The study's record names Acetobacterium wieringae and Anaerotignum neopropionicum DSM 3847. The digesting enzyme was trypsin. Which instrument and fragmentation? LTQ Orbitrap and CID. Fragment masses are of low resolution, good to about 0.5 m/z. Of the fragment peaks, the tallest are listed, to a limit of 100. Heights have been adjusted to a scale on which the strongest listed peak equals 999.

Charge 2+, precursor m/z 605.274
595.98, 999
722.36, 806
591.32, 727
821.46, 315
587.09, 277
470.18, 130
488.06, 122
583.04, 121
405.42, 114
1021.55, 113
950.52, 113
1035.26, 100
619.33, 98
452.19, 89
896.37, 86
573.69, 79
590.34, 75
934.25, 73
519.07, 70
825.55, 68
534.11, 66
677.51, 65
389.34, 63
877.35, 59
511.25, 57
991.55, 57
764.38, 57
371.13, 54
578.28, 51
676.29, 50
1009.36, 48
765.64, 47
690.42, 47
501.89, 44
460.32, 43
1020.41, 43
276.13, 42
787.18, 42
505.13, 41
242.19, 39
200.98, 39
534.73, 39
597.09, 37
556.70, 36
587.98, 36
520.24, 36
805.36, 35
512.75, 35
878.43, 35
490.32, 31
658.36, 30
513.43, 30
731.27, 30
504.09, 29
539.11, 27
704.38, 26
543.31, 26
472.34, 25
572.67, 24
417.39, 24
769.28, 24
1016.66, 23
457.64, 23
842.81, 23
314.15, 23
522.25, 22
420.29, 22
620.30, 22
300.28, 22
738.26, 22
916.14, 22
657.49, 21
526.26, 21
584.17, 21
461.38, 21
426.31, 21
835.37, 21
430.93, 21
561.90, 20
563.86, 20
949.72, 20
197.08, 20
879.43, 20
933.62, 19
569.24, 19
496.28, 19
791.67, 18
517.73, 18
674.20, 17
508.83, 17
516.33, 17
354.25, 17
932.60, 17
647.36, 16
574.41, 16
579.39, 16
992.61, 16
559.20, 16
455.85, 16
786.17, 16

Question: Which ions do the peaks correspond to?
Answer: y(2) +TR = 276.13, y(3) +E = 405.42, y(5) +GE = 591.32, y(6) +M = 722.36, y(7) +V = 821.46, y(8) +E = 950.52, y(9) +A = 1021.55, b(4) = 389.34, b(5) +V = 488.06, b(6) +M = 619.33, b(7) +G = 676.29, b(8) +E = 805.36, b(10) +ET = 1035.26, y(6)-H2O = 704.38, b(3)-H2O = 242.19, b(4)-H2O = 371.13, b(5)-H2O = 470.18, b(7)-H2O = 658.36, parent-H2O 2+ = 595.98, b(6) 13C = 620.30

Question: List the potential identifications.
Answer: STAEVMGEETR
Conf.: 99%
Lower-ranked matches: none found

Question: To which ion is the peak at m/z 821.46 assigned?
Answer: At m/z 821.46: y(7), corresponding to the last 7 residues (VMGEETR), charge 1+.

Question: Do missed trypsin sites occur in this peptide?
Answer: No missed sites.